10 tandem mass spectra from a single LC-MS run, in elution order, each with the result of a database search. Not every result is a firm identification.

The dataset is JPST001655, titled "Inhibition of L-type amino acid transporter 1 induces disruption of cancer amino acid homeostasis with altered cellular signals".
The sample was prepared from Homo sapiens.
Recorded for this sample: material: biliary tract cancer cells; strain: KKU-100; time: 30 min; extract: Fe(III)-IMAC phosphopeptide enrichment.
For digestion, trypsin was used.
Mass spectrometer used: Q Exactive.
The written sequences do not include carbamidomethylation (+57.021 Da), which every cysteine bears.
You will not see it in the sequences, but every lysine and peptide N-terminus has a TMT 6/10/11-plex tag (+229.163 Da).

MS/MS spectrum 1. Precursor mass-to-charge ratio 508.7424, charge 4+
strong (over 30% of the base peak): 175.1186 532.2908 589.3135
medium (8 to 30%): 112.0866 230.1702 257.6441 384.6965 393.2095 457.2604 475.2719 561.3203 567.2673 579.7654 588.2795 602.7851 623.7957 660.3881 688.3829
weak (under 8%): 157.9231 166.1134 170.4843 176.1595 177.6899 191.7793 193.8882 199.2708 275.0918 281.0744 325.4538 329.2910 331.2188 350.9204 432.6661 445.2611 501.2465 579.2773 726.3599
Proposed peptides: {"TGSGGVASSSES[Phospho]NRDRR": "80%", "TGSGGVASSS[Phospho]ESNRDRR": "10%"}
Peaks accounted for for the first candidate:
imm(R-NH3) 112.0866
y2++ 166.1134
y1 175.1186
intact tag 230.1702
b1 331.2188
y6-H3PO4++ 393.2095
b3-H2O 457.2604
b3 475.2719
y8-H3PO4++ 501.2465
b4 532.2908
a5 561.3203
y10-H3PO4++ 588.2795
b5 589.3135
y11-H3PO4++ 623.7957
a6 660.3881
b6 688.3829

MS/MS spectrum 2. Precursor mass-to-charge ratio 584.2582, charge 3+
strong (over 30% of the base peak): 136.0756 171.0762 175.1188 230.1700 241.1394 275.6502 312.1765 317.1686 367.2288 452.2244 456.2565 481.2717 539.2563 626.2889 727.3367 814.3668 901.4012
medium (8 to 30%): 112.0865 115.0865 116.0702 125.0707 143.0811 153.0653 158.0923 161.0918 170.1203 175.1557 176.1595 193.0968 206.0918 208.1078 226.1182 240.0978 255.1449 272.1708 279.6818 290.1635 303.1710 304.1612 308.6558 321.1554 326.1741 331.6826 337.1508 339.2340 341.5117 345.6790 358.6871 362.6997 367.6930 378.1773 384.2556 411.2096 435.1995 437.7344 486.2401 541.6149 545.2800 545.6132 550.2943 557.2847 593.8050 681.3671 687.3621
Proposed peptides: {"HNS[Phospho]TTSSTSSGGYR": "95%"}
Peaks accounted for:
imm(R-NH3) 112.0865
imm(Y) 136.0756
y1-NH3 158.0923
y1 175.1188
intact tag 230.1700
b2++ 241.1394
b3-H3PO4++ 275.6502
y2-NH3 321.1554
b4-H3PO4++ 326.1741
a1 339.2340
b1 367.2288
y3-NH3 378.1773
y4-NH3 435.1995
y4 452.2244
b2 481.2717
y5 539.2563
b3-H3PO4 550.2943
y6 626.2889
y7 727.3367
y8 814.3668
y9 901.4012

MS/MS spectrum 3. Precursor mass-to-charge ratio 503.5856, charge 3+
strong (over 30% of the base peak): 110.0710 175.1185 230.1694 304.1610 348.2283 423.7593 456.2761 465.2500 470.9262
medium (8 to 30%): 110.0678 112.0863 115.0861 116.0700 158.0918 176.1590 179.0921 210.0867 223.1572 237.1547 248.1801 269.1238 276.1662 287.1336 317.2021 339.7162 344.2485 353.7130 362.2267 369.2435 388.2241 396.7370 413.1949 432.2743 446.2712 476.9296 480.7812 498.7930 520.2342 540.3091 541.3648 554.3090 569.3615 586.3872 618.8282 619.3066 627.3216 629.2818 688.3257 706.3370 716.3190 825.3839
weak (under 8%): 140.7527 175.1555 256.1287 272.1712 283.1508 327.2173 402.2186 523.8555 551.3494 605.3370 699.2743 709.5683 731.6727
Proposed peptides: {"RSLHS[Phospho]VSEER": "99%"}
Peaks accounted for:
imm(H) 110.0710
imm(R-NH3) 112.0863
y1-NH3 158.0918
y1 175.1185
intact tag 230.1694
b2++ 237.1547
y2-NH3 287.1336
y2 304.1610
b4-NH3++ 353.7130
b4++ 362.2267
b5-H3PO4++ 396.7370
y7-H3PO4++ 413.1949
b6-H3PO4++ 446.2712
b2-NH3 456.2761
parent-H3PO4+++ 470.9262
y4 520.2342
b8-H3PO4++ 554.3090
b3-NH3 569.3615
b3 586.3872
b9-H3PO4++ 618.8282
y5 619.3066
y6-H3PO4 688.3257
y7-H3PO4 825.3839

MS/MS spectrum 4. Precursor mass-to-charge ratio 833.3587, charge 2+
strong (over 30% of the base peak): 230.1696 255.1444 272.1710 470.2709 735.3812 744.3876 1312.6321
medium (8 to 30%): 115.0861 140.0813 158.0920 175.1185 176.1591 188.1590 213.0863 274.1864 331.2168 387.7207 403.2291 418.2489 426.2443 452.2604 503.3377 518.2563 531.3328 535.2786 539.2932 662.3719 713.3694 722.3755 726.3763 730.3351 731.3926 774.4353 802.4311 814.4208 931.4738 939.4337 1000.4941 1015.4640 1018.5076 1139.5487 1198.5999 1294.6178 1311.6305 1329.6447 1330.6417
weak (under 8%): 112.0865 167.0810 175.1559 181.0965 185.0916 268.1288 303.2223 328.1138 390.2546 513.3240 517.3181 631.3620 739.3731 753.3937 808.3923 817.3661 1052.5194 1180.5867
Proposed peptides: {"TSLMS[Phospho]AES[Phospho]PTPR": "50%", "TSLMS[Phospho]AESPT[Phospho]PR": "45%"}
Peaks accounted for for the first candidate:
imm(R-NH3) 112.0865
y1-NH3 158.0920
y1 175.1185
intact tag 230.1696
y2-NH3 255.1444
y2 272.1710
a1 303.2223
b1 331.2168
a2 390.2546
b2 418.2489
y4-H2O 452.2604
y4 470.2709
a3 503.3377
b3-H2O 513.3240
b3 531.3328
y5-H3PO4 539.2932
b4 662.3719
b5-H3PO4 731.3926
y7-H3PO4 739.3731
b6-H3PO4 802.4311
b7-H3PO4 931.4738

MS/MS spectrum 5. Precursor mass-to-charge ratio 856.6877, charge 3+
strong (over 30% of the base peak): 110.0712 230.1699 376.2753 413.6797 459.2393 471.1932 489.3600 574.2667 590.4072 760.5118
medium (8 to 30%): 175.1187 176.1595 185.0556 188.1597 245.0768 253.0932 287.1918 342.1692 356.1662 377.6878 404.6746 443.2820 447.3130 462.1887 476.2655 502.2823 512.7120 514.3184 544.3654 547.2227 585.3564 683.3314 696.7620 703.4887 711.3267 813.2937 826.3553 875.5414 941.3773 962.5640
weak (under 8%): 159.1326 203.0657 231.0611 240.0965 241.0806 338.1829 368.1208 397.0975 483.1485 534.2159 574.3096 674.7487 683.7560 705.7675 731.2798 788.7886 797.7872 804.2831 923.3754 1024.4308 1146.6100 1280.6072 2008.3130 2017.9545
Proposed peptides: {"GGDDHDDT[Phospho]SDS[Phospho]DSDGLTLK": "60%", "GGDDHDDT[Phospho]S[Phospho]DSDSDGLTLK": "35%"}
Peaks accounted for for the first candidate:
imm(H) 110.0712
int SD-H2O 185.0556
int SD 203.0657
intact tag 230.1699
int DD 231.0611
int DH 253.0932
b1 287.1918
b5++ 356.1662
int DDH 368.1208
y1 376.2753
b6-H2O++ 404.6746
b6++ 413.6797
b3 459.2393
b7-H2O++ 462.1887
b7++ 471.1932
int DDHD 483.1485
y2 489.3600
b8-H3PO4++ 512.7120
b4 574.2667
y3 590.4072
a5 683.3314
y4 703.4887
b5 711.3267
y5 760.5118
b6 826.3553
y6 875.5414
b7-H2O 923.3754
b7 941.3773
y7 962.5640
y9-H3PO4 1146.6100

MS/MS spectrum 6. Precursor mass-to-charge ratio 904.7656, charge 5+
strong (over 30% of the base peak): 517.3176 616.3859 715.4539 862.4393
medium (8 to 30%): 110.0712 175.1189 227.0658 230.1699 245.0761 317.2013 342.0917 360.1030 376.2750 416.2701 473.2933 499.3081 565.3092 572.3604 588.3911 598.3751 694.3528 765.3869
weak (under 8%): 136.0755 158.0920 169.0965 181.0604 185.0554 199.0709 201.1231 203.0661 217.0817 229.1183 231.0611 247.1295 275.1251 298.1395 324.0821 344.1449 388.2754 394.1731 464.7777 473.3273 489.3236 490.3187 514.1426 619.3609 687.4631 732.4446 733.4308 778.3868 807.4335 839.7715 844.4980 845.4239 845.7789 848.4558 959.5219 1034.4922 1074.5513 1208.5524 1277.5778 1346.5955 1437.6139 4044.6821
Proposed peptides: {"SVTVVEDDEDEDGDDLLHHHHGS[Phospho]HCS[Phospho]SSGDPAEYNLR": "85%"}
Peaks accounted for:
imm(H) 110.0712
imm(Y) 136.0755
y1-NH3 158.0920
int PA 169.0965
y1 175.1189
int VT 201.1231
int DD-CO 203.0661
int ED-CO 217.0817
int ED-H2O 227.0658
int VE 229.1183
intact tag 230.1699
int DD 231.0611
int ED 245.0761
int HH-CO 247.1295
int HH 275.1251
int PAE 298.1395
b1 317.2013
int EDD-H2O 342.0917
int VED 344.1449
int EDD 360.1030
a2 388.2754
b2 416.2701
a3 489.3236
b3-H2O 499.3081
b3 517.3176
y4 565.3092
a4 588.3911
b4-H2O 598.3751
b4 616.3859
a5 687.4631
y5 694.3528
b5 715.4539
y6 765.3869
b6 844.4980
y7 862.4393
b7 959.5219
y9 1034.4922
b8 1074.5513
y11 1208.5524
y12-H3PO4 1277.5778
y13-H3PO4 1437.6139

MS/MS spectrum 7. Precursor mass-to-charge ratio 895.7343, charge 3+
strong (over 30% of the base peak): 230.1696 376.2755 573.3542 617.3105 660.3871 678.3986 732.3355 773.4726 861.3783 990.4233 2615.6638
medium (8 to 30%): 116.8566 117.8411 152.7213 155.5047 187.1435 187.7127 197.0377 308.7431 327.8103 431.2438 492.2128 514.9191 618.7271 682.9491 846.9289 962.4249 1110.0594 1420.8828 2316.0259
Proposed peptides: {"NSADDEELTNDS[Phospho]LTLSQS[Phospho]K": "45%", "NSADDEELT[Phospho]NDSLTLSQS[Phospho]K": "25%", "NSADDEELTNDSLT[Phospho]LSQS[Phospho]K": "15%"}
Peaks accounted for for the first candidate:
intact tag 230.1696
y1 376.2755
b2 431.2438
y3-H3PO4 573.3542
b4 617.3105
y4-H3PO4 660.3871
b5 732.3355
y5-H3PO4 773.4726
b6 861.3783
a7 962.4249
b7 990.4233

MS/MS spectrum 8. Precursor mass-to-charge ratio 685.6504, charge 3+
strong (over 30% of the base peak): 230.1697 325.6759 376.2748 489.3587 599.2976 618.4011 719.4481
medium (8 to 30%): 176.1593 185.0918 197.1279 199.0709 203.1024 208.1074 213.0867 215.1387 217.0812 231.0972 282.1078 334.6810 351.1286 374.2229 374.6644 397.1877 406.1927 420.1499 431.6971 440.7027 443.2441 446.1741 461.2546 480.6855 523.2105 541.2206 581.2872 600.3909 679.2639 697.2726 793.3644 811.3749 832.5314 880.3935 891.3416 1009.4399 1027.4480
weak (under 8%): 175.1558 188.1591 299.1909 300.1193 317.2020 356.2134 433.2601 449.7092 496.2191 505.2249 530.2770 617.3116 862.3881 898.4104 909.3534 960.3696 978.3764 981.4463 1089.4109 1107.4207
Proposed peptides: {"SGSS[Phospho]S[Phospho]PDSEITELK": "55%", "SGS[Phospho]SS[Phospho]PDSEITELK": "30%"}
Peaks accounted for for the first candidate:
int PD-CO 185.0918
int IT-H2O 197.1279
int SE-H2O 199.0709
int TE-CO 203.1024
int PD 213.0867
int IT 215.1387
int SE 217.0812
intact tag 230.1697
int TE 231.0972
int PDS-H2O 282.1078
int PDS 300.1193
b1 317.2020
b2-H2O 356.2134
b2 374.2229
y1 376.2748
a3 433.2601
b3-H2O 443.2441
b3 461.2546
y2 489.3587
b4-H3PO4 530.2770
y3-H2O 600.3909
y3 618.4011
b5-H3PO4 697.2726
y4 719.4481
y5 832.5314
b7-H3PO4 909.3534

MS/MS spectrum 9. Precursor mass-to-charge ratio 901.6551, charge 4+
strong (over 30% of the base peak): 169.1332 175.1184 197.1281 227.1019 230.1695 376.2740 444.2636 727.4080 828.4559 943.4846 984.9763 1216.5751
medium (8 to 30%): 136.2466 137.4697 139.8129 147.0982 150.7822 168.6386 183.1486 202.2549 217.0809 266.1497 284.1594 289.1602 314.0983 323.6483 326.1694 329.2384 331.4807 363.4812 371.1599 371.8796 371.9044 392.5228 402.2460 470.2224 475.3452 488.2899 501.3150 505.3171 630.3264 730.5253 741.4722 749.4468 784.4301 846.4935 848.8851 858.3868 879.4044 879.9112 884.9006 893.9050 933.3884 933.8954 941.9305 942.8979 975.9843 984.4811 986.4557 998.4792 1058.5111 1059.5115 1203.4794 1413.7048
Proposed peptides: {"VDGET[Phospho]ASDSESRAES[Phospho]APLPVSADDTPEVLNR": "25%", "VDGET[Phospho]ASDSES[Phospho]RAESAPLPVSADDTPEVLNR": "20%", "VDGET[Phospho]ASDS[Phospho]ESRAESAPLPVSADDTPEVLNR": "15%", "VDGETAS[Phospho]DSESRAES[Phospho]APLPVSADDTPEVLNR": "5%"}
Peaks accounted for for the first candidate:
y1 175.1184
intact tag 230.1695
int PVS-H2O 266.1497
int PVS 284.1594
y2 289.1602
int PEV 326.1694
b1 329.2384
y3 402.2460
b2 444.2636
int PVSAD 470.2224
y4 501.3150
b4 630.3264
y6 727.4080
y7 828.4559
y8 943.4846
b8-H3PO4 986.4557
y9 1058.5111
y9 isotope 1059.5115
y11 1216.5751

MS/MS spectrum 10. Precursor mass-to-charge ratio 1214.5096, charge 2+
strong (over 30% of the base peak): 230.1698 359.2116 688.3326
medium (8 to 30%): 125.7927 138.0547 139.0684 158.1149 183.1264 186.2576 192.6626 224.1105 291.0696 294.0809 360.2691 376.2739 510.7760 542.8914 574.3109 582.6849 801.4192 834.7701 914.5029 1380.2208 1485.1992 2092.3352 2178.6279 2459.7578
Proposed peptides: {"EVDDILGEGSDDS[Phospho]DS[Phospho]EK": "45%", "EVDDILGEGS[Phospho]DDSDS[Phospho]EK": "25%", "EVDDILGEGS[Phospho]DDS[Phospho]DSEK": "15%"}
Peaks accounted for for the first candidate:
intact tag 230.1698
b1 359.2116
y1 376.2739
b4 688.3326
b5 801.4192
b6 914.5029